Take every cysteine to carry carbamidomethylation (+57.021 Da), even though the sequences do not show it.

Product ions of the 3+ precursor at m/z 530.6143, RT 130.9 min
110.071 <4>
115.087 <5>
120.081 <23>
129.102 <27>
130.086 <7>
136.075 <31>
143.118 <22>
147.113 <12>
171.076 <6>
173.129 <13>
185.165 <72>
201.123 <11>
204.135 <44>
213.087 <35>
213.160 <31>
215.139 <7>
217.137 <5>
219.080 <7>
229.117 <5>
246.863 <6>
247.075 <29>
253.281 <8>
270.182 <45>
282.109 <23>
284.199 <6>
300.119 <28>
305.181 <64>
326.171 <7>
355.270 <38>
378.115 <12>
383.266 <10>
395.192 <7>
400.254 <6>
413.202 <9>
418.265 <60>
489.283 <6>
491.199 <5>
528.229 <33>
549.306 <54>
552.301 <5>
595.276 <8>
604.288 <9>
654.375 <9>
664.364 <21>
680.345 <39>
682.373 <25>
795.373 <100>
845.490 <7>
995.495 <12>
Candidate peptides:
1. LVGLPDSLDMMLTGK (confident)
Modified residues: none
Molecular formula: C69H120N16O22S2
Calculated mass: 1588.8205 Da
Error: +0.4 ppm
Share of listed intensity explained: 84%
Bond coverage: 12 of 14
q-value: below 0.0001
Ion assignments: y7 795.373; a2 185.165; y3 305.181; y4 418.265; y5 549.306; b3 270.182; y2 204.135; y6 680.345; a4 355.270; PD internal 213.087; PDSLD internal 528.229; b2 213.160; DM internal 247.075; PDS internal 300.119; y1-H2O 129.102; b7 682.373; PDS-H2O internal 282.109; b7-H2O 664.364; DMM internal 378.115; y9 995.495; y1 147.113; y4-NH3^2 201.123; b4 383.266; y11^2 604.288; LPDS internal 413.202; DM-CO internal 219.080; LT internal 215.139; y1-NH3 130.086; LPD internal 326.171; y4-H2O 400.254; LDMM internal 491.199; LD internal 229.117

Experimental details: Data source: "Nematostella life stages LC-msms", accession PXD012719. Derived from Nematostella vectensis. The sample was digested using trypsin. Fragmentation was carried out by HCD, with Q Exactive as the instrument.